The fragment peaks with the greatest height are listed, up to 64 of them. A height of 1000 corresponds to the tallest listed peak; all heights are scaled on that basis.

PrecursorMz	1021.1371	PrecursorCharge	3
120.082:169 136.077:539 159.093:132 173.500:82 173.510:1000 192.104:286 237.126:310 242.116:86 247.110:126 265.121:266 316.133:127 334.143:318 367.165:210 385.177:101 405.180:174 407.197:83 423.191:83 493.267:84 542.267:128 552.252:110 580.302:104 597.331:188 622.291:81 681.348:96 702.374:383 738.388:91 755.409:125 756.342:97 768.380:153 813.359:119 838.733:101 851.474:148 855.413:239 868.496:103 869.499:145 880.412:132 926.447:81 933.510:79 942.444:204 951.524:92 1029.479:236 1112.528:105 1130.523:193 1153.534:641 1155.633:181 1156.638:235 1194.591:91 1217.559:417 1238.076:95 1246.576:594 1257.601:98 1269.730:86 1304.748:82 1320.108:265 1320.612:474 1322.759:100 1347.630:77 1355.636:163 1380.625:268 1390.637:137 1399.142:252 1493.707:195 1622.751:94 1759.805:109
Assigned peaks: 120.082 = immonium F, 136.077 = immonium Y, 159.093 = immonium W, 237.126 = a2, 247.110 = b2-H2O, 265.121 = b2, 334.143 = b3-H2O, 405.180 = b4-H2O, 407.197 = internal-TSAF, 423.191 = b4, 493.267 = y5, 552.252 = b5-H2O, 580.302 = y6, 681.348 = y7, 756.342 = b6, 768.380 = y8, 813.359 = b7, 855.413 = y9, 880.412 = y17^2, 942.444 = y10, 1029.479 = y11, 1130.523 = y12, 1153.534 = y22^2, 1217.559 = y13, 1246.576 = y23^2, 1320.108 = y24^2, 1320.612 = y24^2 iso1, 1355.636 = y25^2, 1380.625 = y14, 1390.637 = y26-NH3^2, 1399.142 = y26^2, 1493.707 = y15, 1622.751 = y16, 1759.805 = y17
Possible peptides:
1) YTSAFWGENFVHELYSTSSSSTSSSATK - 0.99
Mods: none
Precursor error: +8.8 ppm
Observed mass: 3060.389 Da
Order not shown by the fragments: Y1-T2, E8-V11, S24-K28

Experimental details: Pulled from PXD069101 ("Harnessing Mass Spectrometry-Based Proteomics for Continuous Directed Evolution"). Taxon: Saccharomyces cerevisiae. The sample: method: nano C18 LC, Orbitrap Fusion DDA, label-free. Digest: trypsin. The fragments were produced by HCD.